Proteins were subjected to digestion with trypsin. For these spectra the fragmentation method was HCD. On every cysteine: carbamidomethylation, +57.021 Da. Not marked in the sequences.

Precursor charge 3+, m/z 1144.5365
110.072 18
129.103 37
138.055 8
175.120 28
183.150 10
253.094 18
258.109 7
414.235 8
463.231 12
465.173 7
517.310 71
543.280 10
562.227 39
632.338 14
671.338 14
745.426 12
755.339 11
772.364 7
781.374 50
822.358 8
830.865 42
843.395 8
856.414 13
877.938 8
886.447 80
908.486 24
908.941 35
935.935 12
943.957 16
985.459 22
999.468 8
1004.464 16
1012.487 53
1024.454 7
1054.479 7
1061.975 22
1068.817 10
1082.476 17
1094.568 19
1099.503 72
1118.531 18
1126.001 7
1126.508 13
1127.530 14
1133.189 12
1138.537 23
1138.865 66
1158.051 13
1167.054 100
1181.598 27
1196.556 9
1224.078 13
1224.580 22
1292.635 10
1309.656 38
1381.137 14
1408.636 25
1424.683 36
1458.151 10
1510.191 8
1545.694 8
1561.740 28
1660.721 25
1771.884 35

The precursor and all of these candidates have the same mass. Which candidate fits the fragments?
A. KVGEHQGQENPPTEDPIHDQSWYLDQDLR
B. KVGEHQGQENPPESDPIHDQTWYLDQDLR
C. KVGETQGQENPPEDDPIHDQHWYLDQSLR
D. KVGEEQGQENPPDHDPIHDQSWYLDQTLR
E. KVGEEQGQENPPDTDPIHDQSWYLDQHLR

It's D: KVGEEQGQENPPDHDPIHDQSWYLDQTLR. Matched fragment ions of the b and y series: 2 for A, 2 for B, 3 for C, 35 for D and 15 for E.

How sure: high, 99%
Fragment annotation: 1167.054: y(19)++; 886.447: y(14)++; 1099.503: b(10); 517.310: y(4); 1138.865: parent-NH3+++; 1012.487: y(16)++; 781.374: y(12)++; 830.865: b(15)++; 562.227: internal PPDHD; 1309.656: y(10); 1424.683: y(11); 1771.884: y(14); 175.120: y(1); 1561.740: y(12); 1181.598: y(9); 1408.636: b(13); 1660.721: b(15); 908.486: y(7); 1138.537: parent-H2O+++; 1224.580: y(20)++ M+1; 985.459: b(9); 1061.975: b(19)++; 1094.568: y(8); 253.094: internal DH; 1118.531: y(18)++; 110.072: imm(H); 1082.476: b(10)-NH3; 943.957: y(15)++; 1004.464: b(18)++; 1381.137: y(23)++; 632.338: y(5); 671.338: b(6); 1224.078: y(20)++; 1158.051: y(19)-H2O++; 1126.508: b(20)++ M+1; 856.414: b(8); 935.935: b(17)++; 745.426: y(6); 463.231: internal HDPI; 1458.151: b(25)++; 543.280: b(5); 1292.635: y(10)-NH3; 1068.817: y(27)+++; 1196.556: b(11); 414.235: b(4); 1545.694: b(14); 877.938: y(14)-NH3++; 822.358: b(15)-NH3++; 1126.001: b(20)++; 258.109: internal EQ; 465.173: internal PDHD; 772.364: y(12)-H2O++